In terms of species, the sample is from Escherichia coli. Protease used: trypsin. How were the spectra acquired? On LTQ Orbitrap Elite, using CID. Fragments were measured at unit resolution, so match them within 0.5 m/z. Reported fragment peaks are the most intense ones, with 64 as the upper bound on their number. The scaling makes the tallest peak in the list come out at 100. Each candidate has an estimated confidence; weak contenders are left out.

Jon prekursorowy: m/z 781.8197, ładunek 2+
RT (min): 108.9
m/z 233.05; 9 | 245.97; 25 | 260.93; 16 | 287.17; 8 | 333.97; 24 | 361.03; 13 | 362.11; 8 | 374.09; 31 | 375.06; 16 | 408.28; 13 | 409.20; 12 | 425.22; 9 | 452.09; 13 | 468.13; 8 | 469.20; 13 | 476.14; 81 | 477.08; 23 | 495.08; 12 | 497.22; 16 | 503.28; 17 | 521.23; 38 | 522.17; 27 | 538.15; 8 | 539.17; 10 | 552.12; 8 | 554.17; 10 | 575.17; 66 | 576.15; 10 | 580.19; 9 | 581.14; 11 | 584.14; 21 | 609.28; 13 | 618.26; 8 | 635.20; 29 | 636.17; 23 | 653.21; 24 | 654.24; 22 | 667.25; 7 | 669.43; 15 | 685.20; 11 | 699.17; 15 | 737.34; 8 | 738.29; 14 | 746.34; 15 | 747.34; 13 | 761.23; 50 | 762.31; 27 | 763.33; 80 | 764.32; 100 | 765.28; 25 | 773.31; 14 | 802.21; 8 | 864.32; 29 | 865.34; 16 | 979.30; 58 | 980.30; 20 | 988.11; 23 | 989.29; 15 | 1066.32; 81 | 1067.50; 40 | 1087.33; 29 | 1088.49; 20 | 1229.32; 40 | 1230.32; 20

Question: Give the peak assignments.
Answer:
| m/z | ion |
|---|---|
| 245.97 | y2 +AR |
| 361.03 | y3 +D |
| 476.14 | y4 +D |
| 575.17 | y5 +V |
| 761.23 | y6 +W |
| 864.32 | y7 +C |
| 979.30 | y8 +D |
| 1066.32 | y9 +S |
| 1229.32 | y10 +Y |
| 333.97 | b3 +GFE |
| 497.22 | b4 +Y |
| 584.14 | b5 +S |
| 699.17 | b6 +D |
| 802.21 | b7 +C |
| 988.11 | b8 +W |
| 1087.33 | b9 +V |
| 469.20 | a4 |
| 477.08 | y4 isotope |
| 576.15 | y5 isotope |
| 762.31 | y6 isotope |
| 865.34 | y7 isotope |
| 980.30 | y8 isotope |
| 989.29 | b8 isotope |
| 1067.50 | y9 isotope |
| 1088.49 | b9 isotope |
| 1230.32 | y10 isotope |

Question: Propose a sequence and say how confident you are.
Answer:
#1 GFEYSDCWVDDAR, 0.99

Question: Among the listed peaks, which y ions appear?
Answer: y2, y3, y4, y5, y6, y7, y8, y9 and y10.

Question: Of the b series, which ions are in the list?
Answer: b3, b4, b5, b6, b7, b8 and b9.

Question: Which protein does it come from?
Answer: Aerobic glycerol-3-phosphate dehydrogenase (glpD, P13035), residues 138 to 150.

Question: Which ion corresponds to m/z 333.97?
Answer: The peak at m/z 333.97 is assigned to b3, which represents the first 3 residues (GFE), charge 1+.